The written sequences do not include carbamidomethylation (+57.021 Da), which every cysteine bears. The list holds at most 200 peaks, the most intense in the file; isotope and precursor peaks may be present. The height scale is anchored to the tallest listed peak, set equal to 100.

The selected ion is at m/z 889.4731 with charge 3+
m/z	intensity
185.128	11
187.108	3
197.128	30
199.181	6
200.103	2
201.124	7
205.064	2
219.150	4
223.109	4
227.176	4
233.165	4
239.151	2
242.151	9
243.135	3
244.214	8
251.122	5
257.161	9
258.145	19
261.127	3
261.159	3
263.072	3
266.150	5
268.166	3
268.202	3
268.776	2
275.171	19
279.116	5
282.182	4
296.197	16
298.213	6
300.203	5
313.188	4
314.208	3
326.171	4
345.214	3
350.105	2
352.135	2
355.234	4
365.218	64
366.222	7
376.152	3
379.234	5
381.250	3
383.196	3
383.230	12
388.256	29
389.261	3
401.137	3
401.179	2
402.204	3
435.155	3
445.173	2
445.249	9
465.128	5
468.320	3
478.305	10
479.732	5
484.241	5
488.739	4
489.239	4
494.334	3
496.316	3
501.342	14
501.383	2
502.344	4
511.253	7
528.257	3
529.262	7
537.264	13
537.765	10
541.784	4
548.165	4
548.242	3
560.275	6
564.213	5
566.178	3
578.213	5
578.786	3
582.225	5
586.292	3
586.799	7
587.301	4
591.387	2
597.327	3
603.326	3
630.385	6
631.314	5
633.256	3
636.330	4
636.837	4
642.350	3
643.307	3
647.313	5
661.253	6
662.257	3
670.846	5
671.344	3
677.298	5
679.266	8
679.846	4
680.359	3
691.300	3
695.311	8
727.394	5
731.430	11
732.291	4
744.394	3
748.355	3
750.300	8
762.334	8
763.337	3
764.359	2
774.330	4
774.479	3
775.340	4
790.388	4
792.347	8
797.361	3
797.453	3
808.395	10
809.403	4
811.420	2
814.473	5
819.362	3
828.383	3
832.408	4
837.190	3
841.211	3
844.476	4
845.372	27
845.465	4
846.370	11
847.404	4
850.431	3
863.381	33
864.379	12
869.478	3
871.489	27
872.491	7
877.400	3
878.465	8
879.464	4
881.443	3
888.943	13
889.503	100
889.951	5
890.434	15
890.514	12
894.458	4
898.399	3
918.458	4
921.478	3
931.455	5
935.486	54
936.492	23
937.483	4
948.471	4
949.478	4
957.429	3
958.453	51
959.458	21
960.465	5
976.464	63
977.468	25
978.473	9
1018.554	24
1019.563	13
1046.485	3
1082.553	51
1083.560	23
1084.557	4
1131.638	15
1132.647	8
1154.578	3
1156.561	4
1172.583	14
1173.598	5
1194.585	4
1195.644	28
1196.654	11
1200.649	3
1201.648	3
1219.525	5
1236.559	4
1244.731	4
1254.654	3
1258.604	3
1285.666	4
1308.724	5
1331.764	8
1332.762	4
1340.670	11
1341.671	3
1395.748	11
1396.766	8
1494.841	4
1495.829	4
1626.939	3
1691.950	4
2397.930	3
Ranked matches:
1. ALIM[+15.9949]DSDTIPVVSILFGM[+15.9949]TEIIQK (0.99)
PTMs: oxidation on M4 and oxidation on M18; Mass error: +0.6 ppm; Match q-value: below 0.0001; Neutral mass: 2665.397 Da; Order not fixed by the main ion series: A1-L2, Q23-K24
Ion assignments: 185.128: b2 | 187.108: VS internal | 197.128: PV internal | 199.181: LI-CO internal | 201.124: SI internal | 205.064: GM[+15.9949] internal | 227.176: LI internal | 233.165: LF-CO internal | 242.151: IQ internal | 243.135: EI internal | 257.161: y2-H2O | 258.145: y2-NH3 | 261.127: IM[+15.9949] internal | 261.159: LF internal | 263.072: M[+15.9949]D internal | 275.171: y2 | 296.197: PVV internal | 298.213: b3 | 314.208: SIL internal | 350.105: M[+15.9949]DS internal | 352.135: FGM[+15.9949] internal | 355.234: IIQ internal | 376.152: IM[+15.9949]D internal | 381.250: b4-CH4SO | 383.230: PVVS internal | 388.256: y3 | 389.261: y3 iso1 | 435.155: GM[+15.9949]TE internal | 445.249: b4 | 465.128: M[+15.9949]DSD internal | 489.239: LIM[+15.9949]D internal | 496.316: PVVSI internal | 501.342: y4 | 502.344: y4 iso1 | 541.784: y9 2+ | 560.275: b5 | 630.385: y5 | 647.313: b6 | 731.430: y6 | 762.334: b7 | 763.337: b7 iso1 | 797.453: y14 2+ | 814.473: y7-CH4SO | 845.372: b8-H2O | 846.370: b8-H2O iso1 | 863.381: b8 | 864.379: b8 iso1 | 871.489: y8-CH4SO | 872.491: y8-CH4SO iso1 | 878.465: y7 | 879.464: y7 iso1 | 918.458: y8-NH3 | 935.486: y8 | 936.492: y8 iso1 | 948.471: a9 | 949.478: a9 iso1 | 958.453: b9-H2O | 959.458: b9-H2O iso1 | 960.465: b9-H2O iso2 | 976.464: b9 | 977.468: b9 iso1 | 978.473: b9 iso2 | 1018.554: y9-CH4SO | 1019.563: y9-CH4SO iso1 | 1082.553: y9 | 1083.560: y9 iso1 | 1084.557: y9 iso2 | 1131.638: y10-CH4SO | 1132.647: y10-CH4SO iso1 | 1154.578: b11-H2O | 1172.583: b11 | 1195.644: y10 | 1196.654: y10 iso1 | 1244.731: y11-CH4SO | 1308.724: y11 | 1331.764: y12-CH4SO | 1332.762: y12-CH4SO iso1 | 1340.670: b13-H2O | 1341.671: b13-H2O iso1 | 1395.748: y12 | 1494.841: y13 | 1626.939: y15-CH4SO

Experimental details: The biological source of the sample is Entamoeba histolytica HM-1:IMSS. The sample: strain: HM-1:IMSS; material: trophozoites; genotype: empty vector (pEhEx-HA mock); treatment: DSP crosslinking; medium: BIS medium; extract: anti-HA co-immunoprecipitation eluate. Peptides were generated by digestion with trypsin. Spectra from Orbitrap Fusion Lumos.